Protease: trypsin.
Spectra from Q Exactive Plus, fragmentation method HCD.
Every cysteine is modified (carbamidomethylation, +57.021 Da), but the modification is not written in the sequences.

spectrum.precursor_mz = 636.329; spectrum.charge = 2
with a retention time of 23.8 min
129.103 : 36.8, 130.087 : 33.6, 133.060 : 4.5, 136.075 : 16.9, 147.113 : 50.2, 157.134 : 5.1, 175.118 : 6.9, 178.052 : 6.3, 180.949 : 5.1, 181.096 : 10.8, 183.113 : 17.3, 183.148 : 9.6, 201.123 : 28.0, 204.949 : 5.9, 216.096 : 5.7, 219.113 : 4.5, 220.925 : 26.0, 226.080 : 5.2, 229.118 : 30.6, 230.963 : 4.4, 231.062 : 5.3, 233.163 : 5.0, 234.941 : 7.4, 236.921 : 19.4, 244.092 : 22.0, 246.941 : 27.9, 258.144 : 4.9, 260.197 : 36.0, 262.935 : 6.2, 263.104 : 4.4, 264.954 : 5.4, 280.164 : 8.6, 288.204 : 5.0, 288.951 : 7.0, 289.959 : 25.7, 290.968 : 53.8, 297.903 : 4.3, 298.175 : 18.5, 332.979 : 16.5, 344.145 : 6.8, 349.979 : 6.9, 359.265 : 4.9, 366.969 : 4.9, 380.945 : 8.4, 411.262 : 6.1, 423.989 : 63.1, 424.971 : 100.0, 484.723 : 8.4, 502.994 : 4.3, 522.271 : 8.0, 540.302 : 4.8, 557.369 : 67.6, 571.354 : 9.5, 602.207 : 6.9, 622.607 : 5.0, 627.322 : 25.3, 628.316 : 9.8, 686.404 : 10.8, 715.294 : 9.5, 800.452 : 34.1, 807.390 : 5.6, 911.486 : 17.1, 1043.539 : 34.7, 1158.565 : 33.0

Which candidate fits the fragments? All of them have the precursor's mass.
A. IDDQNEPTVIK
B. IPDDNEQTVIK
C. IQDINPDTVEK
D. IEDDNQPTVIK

Option: A; peptide: IDDQNEPTVIK. Number of matched b and y ions: 12 for A, 4 for B, 2 for C and 6 for D.

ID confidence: almost certain, 99%
Ions assigned: y1-18 129.103, y1-17 130.087, y1 147.113, a2 201.123, b2 229.118, y2 260.197, PTV-18 internal 280.164, PTV internal 298.175, b3 344.145, y3 359.265, PTVI internal 411.262, y9^2+ 522.271, y5 557.369, precursor-18^2+ 627.322, y6 686.404, b6 715.294, y7 800.452, y8-17 911.486, y9 1043.539, y10 1158.565